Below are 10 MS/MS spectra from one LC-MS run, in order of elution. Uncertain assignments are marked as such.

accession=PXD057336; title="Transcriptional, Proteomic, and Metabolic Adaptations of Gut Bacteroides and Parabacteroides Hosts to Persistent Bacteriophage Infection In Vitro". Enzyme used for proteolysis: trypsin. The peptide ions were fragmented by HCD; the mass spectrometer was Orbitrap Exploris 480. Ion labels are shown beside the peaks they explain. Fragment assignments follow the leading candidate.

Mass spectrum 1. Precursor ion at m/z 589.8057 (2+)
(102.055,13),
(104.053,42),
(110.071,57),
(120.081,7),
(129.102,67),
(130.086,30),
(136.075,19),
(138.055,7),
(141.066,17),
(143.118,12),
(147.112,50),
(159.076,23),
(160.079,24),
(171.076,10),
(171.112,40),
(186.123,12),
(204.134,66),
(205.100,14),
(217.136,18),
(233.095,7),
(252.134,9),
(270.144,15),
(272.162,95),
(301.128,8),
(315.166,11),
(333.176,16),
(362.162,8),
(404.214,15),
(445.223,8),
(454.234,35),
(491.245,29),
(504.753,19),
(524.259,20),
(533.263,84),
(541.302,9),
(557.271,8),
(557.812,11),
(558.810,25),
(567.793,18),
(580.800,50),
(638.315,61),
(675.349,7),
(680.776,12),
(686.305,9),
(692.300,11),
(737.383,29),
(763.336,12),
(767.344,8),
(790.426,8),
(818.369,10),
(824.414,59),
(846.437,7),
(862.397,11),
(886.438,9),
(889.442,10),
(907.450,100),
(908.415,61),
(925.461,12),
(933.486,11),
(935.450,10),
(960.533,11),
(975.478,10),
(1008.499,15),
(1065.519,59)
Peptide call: no reliable match

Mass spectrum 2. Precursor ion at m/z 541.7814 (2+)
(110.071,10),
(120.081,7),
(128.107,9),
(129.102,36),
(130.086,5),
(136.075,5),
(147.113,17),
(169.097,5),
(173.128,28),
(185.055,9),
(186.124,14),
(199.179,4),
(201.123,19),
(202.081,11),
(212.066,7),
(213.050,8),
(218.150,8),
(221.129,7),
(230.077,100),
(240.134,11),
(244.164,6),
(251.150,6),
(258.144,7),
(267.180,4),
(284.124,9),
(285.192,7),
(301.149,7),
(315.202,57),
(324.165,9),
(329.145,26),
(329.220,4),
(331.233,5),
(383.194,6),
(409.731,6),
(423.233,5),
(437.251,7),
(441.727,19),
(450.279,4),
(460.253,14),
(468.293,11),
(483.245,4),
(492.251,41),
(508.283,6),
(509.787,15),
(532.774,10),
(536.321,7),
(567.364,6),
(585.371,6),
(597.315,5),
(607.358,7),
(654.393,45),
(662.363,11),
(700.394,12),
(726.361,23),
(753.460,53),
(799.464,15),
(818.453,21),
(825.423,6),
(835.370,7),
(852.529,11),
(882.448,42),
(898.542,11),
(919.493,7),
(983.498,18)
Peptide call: no peptide assigned
Part of the spectrum fits: DNVVSVHLAK [z=2] - y1 at 147.113; y2 at 218.150; b2 at 230.077; b3 at 329.145; y3 at 331.233; y4 at 468.293; y5 at 567.364; y6 at 654.393; y7 at 753.460; y8 at 852.529

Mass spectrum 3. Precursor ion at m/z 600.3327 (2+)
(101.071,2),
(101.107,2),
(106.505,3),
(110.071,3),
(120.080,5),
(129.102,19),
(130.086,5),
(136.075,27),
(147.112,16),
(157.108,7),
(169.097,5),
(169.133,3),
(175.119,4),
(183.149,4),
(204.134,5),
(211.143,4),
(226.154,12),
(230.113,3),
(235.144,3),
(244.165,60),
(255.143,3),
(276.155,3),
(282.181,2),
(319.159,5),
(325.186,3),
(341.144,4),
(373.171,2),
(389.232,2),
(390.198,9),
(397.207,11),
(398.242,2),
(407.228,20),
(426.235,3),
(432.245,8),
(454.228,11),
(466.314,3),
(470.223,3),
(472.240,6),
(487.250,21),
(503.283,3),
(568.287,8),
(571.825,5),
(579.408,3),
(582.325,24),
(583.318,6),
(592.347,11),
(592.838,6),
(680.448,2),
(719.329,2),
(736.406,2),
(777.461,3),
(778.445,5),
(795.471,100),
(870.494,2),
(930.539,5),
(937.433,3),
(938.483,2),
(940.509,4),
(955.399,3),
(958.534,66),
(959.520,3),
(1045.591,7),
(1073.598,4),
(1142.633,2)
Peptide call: unidentified

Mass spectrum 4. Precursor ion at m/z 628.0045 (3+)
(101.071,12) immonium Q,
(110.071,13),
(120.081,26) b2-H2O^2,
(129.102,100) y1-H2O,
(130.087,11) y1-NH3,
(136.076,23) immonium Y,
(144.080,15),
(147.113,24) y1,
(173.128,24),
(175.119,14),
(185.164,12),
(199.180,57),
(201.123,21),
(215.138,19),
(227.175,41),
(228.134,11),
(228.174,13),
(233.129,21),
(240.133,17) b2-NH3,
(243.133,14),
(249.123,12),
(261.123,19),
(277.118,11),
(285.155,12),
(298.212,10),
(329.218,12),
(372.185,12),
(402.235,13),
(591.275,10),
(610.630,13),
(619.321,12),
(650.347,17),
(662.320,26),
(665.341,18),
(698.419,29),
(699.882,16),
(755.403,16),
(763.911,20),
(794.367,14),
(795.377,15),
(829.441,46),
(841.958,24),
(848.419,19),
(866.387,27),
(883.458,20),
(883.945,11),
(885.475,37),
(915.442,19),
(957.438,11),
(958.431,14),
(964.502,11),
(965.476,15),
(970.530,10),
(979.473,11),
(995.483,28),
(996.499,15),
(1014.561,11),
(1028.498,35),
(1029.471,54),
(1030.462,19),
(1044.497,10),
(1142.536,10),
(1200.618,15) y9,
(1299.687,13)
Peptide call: KQSPIQDEYIEKYLK (low)

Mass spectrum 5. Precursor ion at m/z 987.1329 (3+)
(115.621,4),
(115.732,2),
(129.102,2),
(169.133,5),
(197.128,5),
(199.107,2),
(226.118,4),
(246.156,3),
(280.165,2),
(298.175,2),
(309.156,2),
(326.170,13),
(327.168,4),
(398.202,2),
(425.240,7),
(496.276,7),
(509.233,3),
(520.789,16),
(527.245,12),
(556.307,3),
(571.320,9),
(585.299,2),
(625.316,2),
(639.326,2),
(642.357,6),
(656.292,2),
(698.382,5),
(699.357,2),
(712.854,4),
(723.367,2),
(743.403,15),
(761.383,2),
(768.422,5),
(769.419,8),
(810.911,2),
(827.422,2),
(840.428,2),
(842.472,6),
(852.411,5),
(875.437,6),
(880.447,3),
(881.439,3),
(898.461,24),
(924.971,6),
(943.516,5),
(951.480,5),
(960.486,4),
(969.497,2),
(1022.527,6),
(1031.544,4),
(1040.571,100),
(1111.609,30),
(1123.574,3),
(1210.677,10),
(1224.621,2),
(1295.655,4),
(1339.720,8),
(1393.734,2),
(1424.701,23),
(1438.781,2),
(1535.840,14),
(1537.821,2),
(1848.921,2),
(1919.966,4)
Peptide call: no peptide assigned
Part of the spectrum fits: AKQQELAEPQTAEPVEVAPTVTAPVEAR [z=3] - y2 at 246.156; y5 at 571.320; b5 at 585.299; y6 at 642.357; b6 at 698.382; y7 at 743.403; b7 at 769.419; y8 at 842.472; b8 at 898.461; y9 at 943.516; y10 at 1040.571; y11 at 1111.609; b10 at 1123.574; y12 at 1210.677; b11 at 1224.621; b12 at 1295.655; y13 at 1339.720; b13 at 1424.701; y14 at 1438.781; y15 at 1535.840; b18 at 1919.966

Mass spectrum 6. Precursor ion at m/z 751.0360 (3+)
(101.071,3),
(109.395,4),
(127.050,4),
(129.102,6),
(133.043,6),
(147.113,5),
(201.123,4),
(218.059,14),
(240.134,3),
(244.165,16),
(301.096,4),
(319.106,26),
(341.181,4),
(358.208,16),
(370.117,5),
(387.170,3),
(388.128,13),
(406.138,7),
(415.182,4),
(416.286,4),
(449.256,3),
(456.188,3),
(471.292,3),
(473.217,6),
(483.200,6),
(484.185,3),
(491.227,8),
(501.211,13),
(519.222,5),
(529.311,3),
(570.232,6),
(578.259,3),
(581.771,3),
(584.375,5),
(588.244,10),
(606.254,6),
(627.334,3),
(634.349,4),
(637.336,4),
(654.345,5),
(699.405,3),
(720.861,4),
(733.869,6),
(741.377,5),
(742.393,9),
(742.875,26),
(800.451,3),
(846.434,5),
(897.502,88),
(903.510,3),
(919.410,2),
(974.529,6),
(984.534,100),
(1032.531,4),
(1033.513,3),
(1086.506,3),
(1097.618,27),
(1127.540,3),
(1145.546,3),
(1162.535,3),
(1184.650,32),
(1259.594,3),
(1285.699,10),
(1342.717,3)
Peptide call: unassigned
Part of the spectrum fits: C[+57.0215]GTSLSPTDLINPK [z=2] - y1 at 147.113; b2 at 218.059; y2 at 244.165; b3 at 319.106; y3 at 358.208; b4 at 406.138; y4 at 471.292; b5 at 519.222; y5 at 584.375; b6 at 606.254; y6 at 699.405; y7 at 800.451; y8 at 897.502; y9 at 984.534; y10 at 1097.618; b11 at 1145.546; y11 at 1184.650; b12 at 1259.594; y12 at 1285.699; y13 at 1342.717

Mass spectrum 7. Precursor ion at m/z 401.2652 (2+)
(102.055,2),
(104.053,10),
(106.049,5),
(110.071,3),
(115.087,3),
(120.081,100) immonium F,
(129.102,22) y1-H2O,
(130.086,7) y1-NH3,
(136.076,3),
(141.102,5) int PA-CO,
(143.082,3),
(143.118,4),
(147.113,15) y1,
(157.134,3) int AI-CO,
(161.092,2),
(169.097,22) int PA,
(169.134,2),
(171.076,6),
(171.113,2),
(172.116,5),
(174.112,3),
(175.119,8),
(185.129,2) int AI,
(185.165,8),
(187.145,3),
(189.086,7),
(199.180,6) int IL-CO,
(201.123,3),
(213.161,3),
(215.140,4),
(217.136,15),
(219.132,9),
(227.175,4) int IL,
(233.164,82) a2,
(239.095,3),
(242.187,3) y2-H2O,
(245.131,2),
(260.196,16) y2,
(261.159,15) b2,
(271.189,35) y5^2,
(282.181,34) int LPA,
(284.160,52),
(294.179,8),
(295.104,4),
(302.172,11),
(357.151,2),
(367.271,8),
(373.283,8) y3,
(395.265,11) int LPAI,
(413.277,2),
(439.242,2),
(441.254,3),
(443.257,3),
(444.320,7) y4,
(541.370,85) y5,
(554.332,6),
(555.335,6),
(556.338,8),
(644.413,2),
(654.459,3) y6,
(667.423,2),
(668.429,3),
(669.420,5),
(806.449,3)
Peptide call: FLPAILK (high)
Elemental formula: C41H68N8O8; Share of listed intensity explained: 67%

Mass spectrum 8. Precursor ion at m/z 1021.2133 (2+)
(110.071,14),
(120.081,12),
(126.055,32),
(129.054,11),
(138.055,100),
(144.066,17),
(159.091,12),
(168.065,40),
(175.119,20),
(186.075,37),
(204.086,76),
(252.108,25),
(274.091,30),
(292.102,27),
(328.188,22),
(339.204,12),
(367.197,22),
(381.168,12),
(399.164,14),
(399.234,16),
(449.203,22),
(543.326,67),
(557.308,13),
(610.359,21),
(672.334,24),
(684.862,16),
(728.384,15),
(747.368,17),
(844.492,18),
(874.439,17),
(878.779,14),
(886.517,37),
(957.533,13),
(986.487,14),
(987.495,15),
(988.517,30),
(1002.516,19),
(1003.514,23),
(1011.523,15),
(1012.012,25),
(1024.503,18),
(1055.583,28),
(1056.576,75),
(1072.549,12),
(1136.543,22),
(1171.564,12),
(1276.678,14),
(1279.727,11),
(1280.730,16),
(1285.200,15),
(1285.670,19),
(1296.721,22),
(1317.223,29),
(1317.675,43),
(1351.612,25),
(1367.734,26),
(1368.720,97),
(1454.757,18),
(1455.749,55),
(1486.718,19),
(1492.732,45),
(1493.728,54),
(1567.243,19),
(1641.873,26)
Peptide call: not identified

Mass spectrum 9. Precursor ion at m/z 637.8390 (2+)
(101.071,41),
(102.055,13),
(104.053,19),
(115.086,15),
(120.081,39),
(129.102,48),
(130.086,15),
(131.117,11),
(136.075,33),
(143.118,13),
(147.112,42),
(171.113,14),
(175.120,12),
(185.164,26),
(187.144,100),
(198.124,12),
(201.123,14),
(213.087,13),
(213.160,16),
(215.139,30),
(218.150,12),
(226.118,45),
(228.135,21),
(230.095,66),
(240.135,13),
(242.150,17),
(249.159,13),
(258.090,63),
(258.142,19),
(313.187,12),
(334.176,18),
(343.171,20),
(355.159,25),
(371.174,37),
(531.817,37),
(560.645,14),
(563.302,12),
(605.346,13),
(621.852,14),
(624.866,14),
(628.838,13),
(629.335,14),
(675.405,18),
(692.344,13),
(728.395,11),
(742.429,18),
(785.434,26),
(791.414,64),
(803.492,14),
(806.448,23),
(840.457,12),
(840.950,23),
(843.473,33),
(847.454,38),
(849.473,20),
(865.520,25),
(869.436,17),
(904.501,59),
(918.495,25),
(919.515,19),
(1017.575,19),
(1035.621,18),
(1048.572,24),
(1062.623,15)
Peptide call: unknown

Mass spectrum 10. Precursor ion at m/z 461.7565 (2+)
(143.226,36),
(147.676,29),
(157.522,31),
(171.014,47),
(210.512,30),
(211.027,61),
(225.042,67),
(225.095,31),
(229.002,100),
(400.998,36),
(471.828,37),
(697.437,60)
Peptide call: none found